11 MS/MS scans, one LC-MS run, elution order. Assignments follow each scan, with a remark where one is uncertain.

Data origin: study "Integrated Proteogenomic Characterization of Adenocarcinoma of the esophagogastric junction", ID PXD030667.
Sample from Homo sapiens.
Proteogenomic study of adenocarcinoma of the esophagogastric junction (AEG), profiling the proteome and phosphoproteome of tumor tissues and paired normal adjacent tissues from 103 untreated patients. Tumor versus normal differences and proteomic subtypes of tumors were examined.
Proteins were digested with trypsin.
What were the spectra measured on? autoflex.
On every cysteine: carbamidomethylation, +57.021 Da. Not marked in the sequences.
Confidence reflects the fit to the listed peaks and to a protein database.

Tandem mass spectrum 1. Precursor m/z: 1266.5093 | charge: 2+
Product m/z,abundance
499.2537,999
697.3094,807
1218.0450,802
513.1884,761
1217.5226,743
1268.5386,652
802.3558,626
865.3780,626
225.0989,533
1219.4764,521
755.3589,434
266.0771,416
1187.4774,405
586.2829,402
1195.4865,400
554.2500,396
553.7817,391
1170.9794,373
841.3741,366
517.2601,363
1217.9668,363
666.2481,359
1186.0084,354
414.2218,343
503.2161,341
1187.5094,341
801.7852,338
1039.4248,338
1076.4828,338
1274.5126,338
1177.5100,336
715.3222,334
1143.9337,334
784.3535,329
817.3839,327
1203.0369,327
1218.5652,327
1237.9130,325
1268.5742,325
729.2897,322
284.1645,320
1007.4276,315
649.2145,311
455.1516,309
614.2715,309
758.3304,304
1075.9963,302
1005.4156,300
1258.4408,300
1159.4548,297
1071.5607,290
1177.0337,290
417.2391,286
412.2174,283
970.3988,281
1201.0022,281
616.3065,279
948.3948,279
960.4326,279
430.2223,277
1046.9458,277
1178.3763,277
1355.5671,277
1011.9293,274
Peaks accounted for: 266.0771 y2 +SC, 1187.4774 y11, 1274.5126 y12 +S, 1159.4548 y22(2+), 430.2223 b4, 517.2601 b5 +S, 1177.5100 b23(2+), 284.1645 b3-H2O, 412.2174 b4-H2O, 499.2537 b5-H2O, 586.2829 b6-H3PO4, 666.2481 b6-H2O, 715.3222 b7-H3PO4, 802.3558 b8-H3PO4, 960.4326 b10-H3PO4, 1217.5226 prec-H3PO4(2+)
Candidate peptides: {"TLSQSS(+79.97)ESGTLSSGPPGHTM(+15.99)EVSC": "possible", "TLSQSSES(+79.97)GTLSSGPPGHTM(+15.99)EVSC": "unlikely", "TLSQSSESGT(+79.97)LSSGPPGHTM(+15.99)EVSC": "unlikely", "TLSQSSESGTLS(+79.97)SGPPGHTM(+15.99)EVSC": "unlikely"}
Too few site-determining ions to place the modification firmly.

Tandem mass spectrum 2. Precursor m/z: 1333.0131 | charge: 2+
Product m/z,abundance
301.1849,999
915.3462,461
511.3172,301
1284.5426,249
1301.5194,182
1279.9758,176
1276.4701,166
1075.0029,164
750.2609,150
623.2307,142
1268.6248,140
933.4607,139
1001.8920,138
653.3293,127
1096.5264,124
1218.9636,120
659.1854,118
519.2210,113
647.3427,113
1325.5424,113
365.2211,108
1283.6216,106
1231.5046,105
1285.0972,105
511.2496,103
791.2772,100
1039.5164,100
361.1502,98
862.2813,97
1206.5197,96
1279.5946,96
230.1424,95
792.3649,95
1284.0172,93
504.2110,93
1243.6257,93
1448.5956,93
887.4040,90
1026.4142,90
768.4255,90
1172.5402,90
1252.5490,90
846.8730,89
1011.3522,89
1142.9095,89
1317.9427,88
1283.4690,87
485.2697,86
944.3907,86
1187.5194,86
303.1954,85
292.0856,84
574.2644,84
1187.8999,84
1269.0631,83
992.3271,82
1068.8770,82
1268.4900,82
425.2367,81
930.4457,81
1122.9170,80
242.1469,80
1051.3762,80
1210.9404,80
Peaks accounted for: 301.1849 y3 +PGK, 511.3172 y5 +PL, 933.4607 y9, 1096.5264 y10 +Y, 944.3907 y16(2+), 1001.8920 y17(2+) +D, 1218.9636 y21(2+), 1276.4701 y22(2+) +D, 915.3462 b8, 768.4255 y8-CH4SO, 1122.9170 y19-H2O(2+), 1068.8770 b18-H2O(2+), 1284.0172 prec-H3PO4(2+)
Candidate peptides: {"LDSSEMDHS(+79.97)ENEDYTM(+15.99)SSPLPGK": "probable"}

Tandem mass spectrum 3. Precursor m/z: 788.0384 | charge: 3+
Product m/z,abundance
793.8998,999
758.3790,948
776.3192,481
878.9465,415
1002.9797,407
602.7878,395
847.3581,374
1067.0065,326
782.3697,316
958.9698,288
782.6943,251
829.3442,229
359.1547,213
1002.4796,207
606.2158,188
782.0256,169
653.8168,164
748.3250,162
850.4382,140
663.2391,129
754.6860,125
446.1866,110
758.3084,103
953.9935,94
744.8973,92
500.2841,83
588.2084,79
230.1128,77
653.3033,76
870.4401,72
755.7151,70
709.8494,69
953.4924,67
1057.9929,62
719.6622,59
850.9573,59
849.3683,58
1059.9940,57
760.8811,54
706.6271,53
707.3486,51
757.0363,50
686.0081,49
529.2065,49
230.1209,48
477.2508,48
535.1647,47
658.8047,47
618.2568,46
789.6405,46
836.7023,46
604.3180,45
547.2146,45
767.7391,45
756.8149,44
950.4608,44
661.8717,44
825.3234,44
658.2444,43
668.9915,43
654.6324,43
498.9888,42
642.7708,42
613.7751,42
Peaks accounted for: 500.2841 y4, 602.7878 y10(2+), 653.3033 y11(2+) +T, 709.8494 y12(2+) +L, 758.3790 y13(2+) +P, 793.8998 y14(2+) +A, 850.4382 y15(2+) +I, 878.9465 y16(2+) +G, 958.9698 y17(2+) +C, 1002.4796 y18(2+) +S, 1067.0065 y19(2+) +E, 230.1128 b2 +TQ, 359.1547 b3 +E, 446.1866 b4 +S, 606.2158 b5 +C, 663.2391 b6 +G, 776.3192 b7 +I, 847.3581 b8 +A, 604.3180 y11-H3PO4(2+), 870.4401 y16-NH3(2+), 950.4608 y17-NH3(2+), 953.4924 y18-H3PO4(2+), 1057.9929 y19-H2O(2+), 588.2084 b5-H2O, 758.3084 b7-H2O, 829.3442 b8-H2O, 748.3250 a7, 782.3697 prec-NH3(3+), 953.9935 y18-H3PO4(2+) 13C, 1002.9797 y18(2+) 13C
Candidate peptides: {"TQESCGIAPLTPSQS(+79.97)PKPEVR": "probable", "TQESCGIAPLTPS(+79.97)QSPKPEVR": "unlikely"}
Too few site-determining ions to place the modification firmly.

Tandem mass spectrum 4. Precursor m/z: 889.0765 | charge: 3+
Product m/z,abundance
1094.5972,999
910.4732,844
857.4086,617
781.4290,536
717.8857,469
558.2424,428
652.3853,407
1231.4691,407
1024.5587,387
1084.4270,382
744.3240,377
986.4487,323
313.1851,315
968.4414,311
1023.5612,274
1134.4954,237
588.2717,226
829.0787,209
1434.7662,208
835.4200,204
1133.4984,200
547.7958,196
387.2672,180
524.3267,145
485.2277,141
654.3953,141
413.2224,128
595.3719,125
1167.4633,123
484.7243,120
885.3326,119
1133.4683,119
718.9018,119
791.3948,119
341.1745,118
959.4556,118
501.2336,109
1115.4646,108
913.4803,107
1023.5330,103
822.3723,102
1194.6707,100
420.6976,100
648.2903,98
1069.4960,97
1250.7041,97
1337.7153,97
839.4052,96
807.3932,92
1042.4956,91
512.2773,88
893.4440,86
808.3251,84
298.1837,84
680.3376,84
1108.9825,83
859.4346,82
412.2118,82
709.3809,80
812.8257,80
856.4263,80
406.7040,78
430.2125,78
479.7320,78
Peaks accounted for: 387.2672 y3 +VLR, 524.3267 y4 +H, 595.3719 y5 +A, 298.1837 y5(2+), 652.3853 y6 +G, 781.4290 y7 +E, 910.4732 y8 +E, 1023.5612 y9 +L, 512.2773 y9(2+), 1094.5972 y10 +A, 547.7958 y10(2+), 1250.7041 y12 +GV, 1337.7153 y13 +S, 1434.7662 y14 +P, 717.8857 y14(2+), 791.3948 y15(2+) +M(+15.99), 501.2336 b4, 588.2717 b5 +S, 1084.4270 b9, 1231.4691 b10 +M(+15.99), 893.4440 y8-NH3, 709.3809 y14-NH3(2+), 744.3240 b7-H3PO4, 857.4086 b8-H3PO4, 986.4487 b9-H3PO4, 1133.4984 b10-H3PO4, 1167.4633 b10-CH4SO, 812.8257 b15-H2O(2+), 856.4263 prec-H3PO4(3+), 1134.4954 b10-H3PO4 13C
Candidate peptides: {"RQESSSS(+79.97)LEM(+15.99)PSGVALEEGAHVLR": "possible", "RQESSS(+79.97)SLEM(+15.99)PSGVALEEGAHVLR": "possible"}
Too few site-determining ions to place the modification firmly.

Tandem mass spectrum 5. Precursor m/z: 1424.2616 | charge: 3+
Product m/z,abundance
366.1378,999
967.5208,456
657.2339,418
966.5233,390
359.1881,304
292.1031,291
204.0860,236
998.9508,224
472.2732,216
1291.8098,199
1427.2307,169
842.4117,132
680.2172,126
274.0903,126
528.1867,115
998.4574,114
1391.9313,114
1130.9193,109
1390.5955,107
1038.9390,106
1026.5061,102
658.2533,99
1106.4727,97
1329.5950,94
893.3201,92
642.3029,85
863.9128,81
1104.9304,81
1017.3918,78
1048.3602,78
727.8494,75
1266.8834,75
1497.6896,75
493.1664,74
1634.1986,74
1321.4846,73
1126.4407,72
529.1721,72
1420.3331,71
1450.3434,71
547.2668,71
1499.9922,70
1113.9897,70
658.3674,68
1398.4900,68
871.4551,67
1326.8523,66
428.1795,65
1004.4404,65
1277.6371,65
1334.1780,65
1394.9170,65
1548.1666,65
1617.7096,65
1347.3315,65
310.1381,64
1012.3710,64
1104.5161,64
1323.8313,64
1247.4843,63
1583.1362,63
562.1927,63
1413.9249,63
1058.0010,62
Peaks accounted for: 359.1881 y3 +PDK, 472.2732 y4 +L, 658.3674 y6 +SV, 966.5233 y9 +PPN, 1390.5955 y12 +S(+79.97)EQ, 1583.1362 y29(2+), 1106.4727 b11, 1104.5161 y21-H3PO4(2+), 967.5208 y9 13C
Candidate peptides: {"APTPVS(+79.97)ASSEVSPESQEDSETPAEEDSGS(+79.97)EQPPNSVLPDK": "unlikely", "APTPVSAS(+79.97)SEVSPESQEDSETPAEEDSGS(+79.97)EQPPNSVLPDK": "unlikely", "APT(+79.97)PVSASSEVSPESQEDSETPAEEDSGS(+79.97)EQPPNSVLPDK": "unlikely", "APTPVSASS(+79.97)EVSPESQEDSETPAEEDSGS(+79.97)EQPPNSVLPDK": "unlikely"}
Too few site-determining ions to place the modification firmly.

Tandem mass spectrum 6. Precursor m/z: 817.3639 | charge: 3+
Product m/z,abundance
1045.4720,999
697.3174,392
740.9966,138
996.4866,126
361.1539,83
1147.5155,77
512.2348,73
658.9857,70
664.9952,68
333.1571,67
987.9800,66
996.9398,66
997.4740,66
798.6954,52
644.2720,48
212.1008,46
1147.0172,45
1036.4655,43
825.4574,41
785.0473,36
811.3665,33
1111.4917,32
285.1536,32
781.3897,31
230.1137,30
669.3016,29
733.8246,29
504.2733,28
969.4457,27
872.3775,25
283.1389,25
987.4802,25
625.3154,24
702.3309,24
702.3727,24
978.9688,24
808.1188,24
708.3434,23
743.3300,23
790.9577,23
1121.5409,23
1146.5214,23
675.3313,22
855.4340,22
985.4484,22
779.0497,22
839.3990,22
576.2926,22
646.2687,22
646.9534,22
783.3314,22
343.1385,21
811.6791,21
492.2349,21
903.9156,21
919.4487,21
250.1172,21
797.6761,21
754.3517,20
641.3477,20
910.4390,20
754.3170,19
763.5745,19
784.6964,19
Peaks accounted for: 504.2733 y4, 641.3477 y5 +H, 825.4574 y7 +AL, 839.3990 y14(2+), 903.9156 y15(2+) +E, 996.9398 y17(2+) +GE, 1045.4720 y18(2+) +P, 740.9966 y19(3+) +M, 1146.5214 y20(2+) +A, 230.1137 b3 +GTA, 361.1539 b4 +M, 644.2720 b7 +PGE, 872.3775 b9 +EV, 985.4484 b10 +L, 576.2926 y10-H3PO4(2+), 919.4487 y16-H3PO4(2+), 996.4866 y18-H3PO4(2+), 1036.4655 y18-H2O(2+), 212.1008 b3-H2O, 343.1385 b4-H2O, 333.1571 a4, 784.6964 prec-H3PO4(3+), 811.3665 prec-H2O(3+), 811.6791 prec-NH3(3+), 512.2348 int(PGEEV), 625.3154 int(PGEEVL), 1147.0172 y20(2+) 13C, 1147.5155 y20(2+) 13C2
Candidate peptides: {"GTAMPGEEVLESS(+79.97)QEALHVTER": "probable", "GTAMPGEEVLES(+79.97)SQEALHVTER": "unlikely"}
Too few site-determining ions to place the modification firmly.

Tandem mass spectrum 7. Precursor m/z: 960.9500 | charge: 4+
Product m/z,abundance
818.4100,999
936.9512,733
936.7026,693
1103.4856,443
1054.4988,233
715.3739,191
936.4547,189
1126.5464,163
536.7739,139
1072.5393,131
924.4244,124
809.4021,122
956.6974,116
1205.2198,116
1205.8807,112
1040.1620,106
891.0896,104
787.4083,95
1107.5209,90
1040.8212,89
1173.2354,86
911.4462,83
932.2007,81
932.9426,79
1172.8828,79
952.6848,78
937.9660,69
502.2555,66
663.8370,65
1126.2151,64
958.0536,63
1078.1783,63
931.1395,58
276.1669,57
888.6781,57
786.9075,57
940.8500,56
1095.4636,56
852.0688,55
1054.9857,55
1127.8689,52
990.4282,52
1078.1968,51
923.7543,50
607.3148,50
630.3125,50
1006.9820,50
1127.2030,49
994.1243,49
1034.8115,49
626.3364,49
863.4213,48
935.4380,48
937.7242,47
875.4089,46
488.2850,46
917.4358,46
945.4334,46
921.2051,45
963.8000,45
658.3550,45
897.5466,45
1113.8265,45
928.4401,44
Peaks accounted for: 276.1669 y2 +TR, 502.2555 y4 +PE, 658.3550 y6 +GV, 715.3739 y7 +G, 1072.5393 y10 +PLM(+15.99), 536.7739 y10(2+), 818.4100 y15(2+), 852.0688 y24(3+), 1040.1620 y30(3+), 1205.2198 y35(3+), 1103.4856 b22(2+), 923.7543 b27(3+), 1113.8265 b33(3+), 809.4021 y15-H2O(2+), 663.8370 b14-H3PO4(2+), 1054.4988 b22-H3PO4(2+), 936.4547 prec-H3PO4(4+), 956.6974 prec-NH3(4+), 936.7026 prec-H3PO4(4+) 13C, 936.9512 prec-H3PO4(4+) 13C2
Candidate peptides: {"NISAGS(+79.97)LGSLLGHHHGQGAESDPHVTEPLM(+15.99)GGVPETR": "unlikely", "NIS(+79.97)AGSLGSLLGHHHGQGAESDPHVTEPLM(+15.99)GGVPETR": "unlikely", "NISAGSLGS(+79.97)LLGHHHGQGAESDPHVTEPLM(+15.99)GGVPETR": "unlikely"}
Too few site-determining ions to place the modification firmly.

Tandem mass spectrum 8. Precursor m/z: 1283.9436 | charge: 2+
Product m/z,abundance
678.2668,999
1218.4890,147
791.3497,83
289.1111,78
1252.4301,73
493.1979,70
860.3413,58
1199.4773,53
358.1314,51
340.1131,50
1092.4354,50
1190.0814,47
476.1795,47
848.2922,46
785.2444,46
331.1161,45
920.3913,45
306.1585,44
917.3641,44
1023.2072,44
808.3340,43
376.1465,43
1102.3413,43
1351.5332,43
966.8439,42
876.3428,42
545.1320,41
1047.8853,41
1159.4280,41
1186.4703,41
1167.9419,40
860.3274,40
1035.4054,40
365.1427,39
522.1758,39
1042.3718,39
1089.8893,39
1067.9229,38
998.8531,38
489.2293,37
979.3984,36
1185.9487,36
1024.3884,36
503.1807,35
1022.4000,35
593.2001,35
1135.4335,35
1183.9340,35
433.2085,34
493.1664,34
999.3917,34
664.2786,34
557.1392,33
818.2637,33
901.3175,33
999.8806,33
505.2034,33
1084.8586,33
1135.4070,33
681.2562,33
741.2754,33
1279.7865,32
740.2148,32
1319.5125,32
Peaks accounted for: 306.1585 y2 +MR, 678.2668 y5 +PCD, 791.3497 y6 +L, 920.3913 y7 +E, 1035.4054 y8 +D, 1092.4354 y9 +G, 289.1111 b3 +SNS, 376.1465 b4 +S, 1218.4890 y11-H3PO4, 358.1314 b4-H2O, 522.1758 b5-NH3, 1022.4000 b10-H3PO4
Candidate peptides: {"SNSSYLGS(+79.97)DEMGS(+79.97)GDELPCDMR": "likely", "SNSS(+79.97)YLGSDEMGS(+79.97)GDELPCDMR": "unlikely"}
Too few site-determining ions to place the modification firmly.

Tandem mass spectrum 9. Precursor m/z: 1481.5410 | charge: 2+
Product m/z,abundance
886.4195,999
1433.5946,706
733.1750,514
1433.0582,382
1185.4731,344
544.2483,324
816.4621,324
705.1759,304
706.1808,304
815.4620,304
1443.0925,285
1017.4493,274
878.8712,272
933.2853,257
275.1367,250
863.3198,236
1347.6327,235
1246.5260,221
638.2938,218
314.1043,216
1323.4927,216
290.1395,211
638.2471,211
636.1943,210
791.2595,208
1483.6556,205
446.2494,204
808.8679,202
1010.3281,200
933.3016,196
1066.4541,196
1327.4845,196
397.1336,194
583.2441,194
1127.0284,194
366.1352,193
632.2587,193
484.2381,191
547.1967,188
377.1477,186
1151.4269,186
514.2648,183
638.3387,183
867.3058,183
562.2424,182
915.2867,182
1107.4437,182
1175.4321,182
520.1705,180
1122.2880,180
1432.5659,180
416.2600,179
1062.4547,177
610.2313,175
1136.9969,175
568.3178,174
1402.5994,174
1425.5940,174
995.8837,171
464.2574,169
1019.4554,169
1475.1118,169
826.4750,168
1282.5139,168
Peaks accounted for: 562.2424 y4, 886.4195 y7 +PQV, 1017.4493 y8 +M, 733.1750 b6, 464.2574 y4-H3PO4, 1066.4541 y18-H3PO4(2+), 705.1759 a6, 1432.5659 prec-H3PO4(2+), 1433.0582 prec-H3PO4(2+) 13C
Candidate peptides: {"DGDSY(+79.97)DPYDFSDTEEEMPQVHT(+79.97)PK": "unlikely", "DGDS(+79.97)YDPYDFSDTEEEMPQVHT(+79.97)PK": "unlikely"}
Too few site-determining ions to place the modification firmly.

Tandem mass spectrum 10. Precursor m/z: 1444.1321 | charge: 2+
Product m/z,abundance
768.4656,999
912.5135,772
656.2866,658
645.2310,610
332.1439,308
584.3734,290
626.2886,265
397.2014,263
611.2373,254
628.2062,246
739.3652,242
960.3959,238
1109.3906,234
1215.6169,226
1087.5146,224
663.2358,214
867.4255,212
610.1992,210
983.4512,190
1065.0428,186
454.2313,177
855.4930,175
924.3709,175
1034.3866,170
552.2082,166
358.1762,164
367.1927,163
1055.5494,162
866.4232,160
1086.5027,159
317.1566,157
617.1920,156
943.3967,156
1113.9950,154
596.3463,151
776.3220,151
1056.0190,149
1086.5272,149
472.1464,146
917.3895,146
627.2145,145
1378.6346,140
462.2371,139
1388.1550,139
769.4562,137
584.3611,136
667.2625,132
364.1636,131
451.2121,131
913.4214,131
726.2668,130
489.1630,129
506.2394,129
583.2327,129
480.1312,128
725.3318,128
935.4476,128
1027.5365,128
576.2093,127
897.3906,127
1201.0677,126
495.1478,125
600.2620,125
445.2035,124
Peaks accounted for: 584.3734 y6, 768.4656 y8 +PS, 855.4930 y9 +S, 912.5135 y10 +G, 1027.5365 y11 +D, 1215.6169 y13 +TS, 1378.6346 y27(2+), 645.2310 b6-NH3, 1109.3906 b10-NH3
Candidate peptides: {"MQNNSSPSIS(+79.97)PNTSFTSDGSPSPLGGIK": "possible", "MQNNSSPSISPNTS(+79.97)FTSDGSPSPLGGIK": "unlikely", "MQNNSS(+79.97)PSISPNTSFTSDGSPSPLGGIK": "unlikely", "MQNNSSPSISPNT(+79.97)SFTSDGSPSPLGGIK": "unlikely"}
Too few site-determining ions to place the modification firmly.

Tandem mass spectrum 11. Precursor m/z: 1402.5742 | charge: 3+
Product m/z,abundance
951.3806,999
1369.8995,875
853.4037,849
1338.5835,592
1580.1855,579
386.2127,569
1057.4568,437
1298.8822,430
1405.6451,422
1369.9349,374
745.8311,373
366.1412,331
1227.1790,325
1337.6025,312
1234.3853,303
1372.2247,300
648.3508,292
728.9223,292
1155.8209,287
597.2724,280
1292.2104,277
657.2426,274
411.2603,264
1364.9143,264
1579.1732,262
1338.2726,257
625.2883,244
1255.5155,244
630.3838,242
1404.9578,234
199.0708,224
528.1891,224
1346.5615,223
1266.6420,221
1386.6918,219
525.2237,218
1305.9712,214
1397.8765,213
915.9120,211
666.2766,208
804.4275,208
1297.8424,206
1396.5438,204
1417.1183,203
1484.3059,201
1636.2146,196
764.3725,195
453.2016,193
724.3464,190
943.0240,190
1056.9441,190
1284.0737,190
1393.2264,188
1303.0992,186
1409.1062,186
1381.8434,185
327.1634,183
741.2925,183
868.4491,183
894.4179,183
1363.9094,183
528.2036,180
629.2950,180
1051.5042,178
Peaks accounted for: 386.2127 y3 +NPR, 648.3508 y5 +YV, 894.4179 y7 +MD, 745.8311 y13(2+), 1056.9441 y19(2+), 1579.1732 y28(2+), 951.3806 b9-H3PO4, 1369.8995 prec-H3PO4(3+), 1396.5438 prec-H2O(3+)
Candidate peptides: {"S(+79.97)QSASVES(+79.97)IPEVLEECTSPADHSDSASVHDMDYVNPR": "unlikely", "S(+79.97)QSAS(+79.97)VESIPEVLEECTSPADHSDSASVHDMDYVNPR": "unlikely", "SQSAS(+79.97)VES(+79.97)IPEVLEECTSPADHSDSASVHDMDYVNPR": "unlikely", "S(+79.97)QS(+79.97)ASVESIPEVLEECTSPADHSDSASVHDMDYVNPR": "unlikely"}
Too few site-determining ions to place the modification firmly.